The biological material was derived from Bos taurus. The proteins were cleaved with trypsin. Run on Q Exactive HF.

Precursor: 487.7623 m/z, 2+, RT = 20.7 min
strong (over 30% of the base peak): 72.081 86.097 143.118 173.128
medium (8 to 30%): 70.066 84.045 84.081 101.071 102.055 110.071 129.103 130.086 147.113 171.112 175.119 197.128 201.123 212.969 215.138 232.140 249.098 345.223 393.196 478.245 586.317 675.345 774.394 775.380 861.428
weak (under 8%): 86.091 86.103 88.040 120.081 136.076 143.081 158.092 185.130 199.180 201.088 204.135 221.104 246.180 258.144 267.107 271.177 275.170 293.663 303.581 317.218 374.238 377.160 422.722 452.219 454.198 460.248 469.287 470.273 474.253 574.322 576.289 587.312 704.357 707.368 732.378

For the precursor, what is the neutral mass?
973.510 Da, from (m/z − 1.00728) × 2.

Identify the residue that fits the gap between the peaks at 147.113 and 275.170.
Here the gap is 128.057, a match for glutamine (Q) with its residue mass of 128.059.

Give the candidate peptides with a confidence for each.
* LSAEEAVQK (near certain, 99%)

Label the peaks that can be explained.
86.097,imm L/I
72.081,imm V
173.128,a2
101.071,imm Q
147.113,y1
129.103,y1-H2O
201.123,b2
84.081,imm K-NH3
84.045,imm E-H2O
130.086,y1-NH3
102.055,imm E
861.428,y8
774.394,y7
275.170,y2
258.144,y2-NH3
374.238,y3
574.322,y5

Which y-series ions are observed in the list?
y1, y2, y3, y5, y7 and y8.

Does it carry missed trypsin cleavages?
No, none.

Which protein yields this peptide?
Neurobeachin like 1 (NBEAL1, G3N3Y1), residues 2313 to 2321.

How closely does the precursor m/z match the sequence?
Taking 487.7613 as the calculated m/z, the error equals +2.1 ppm.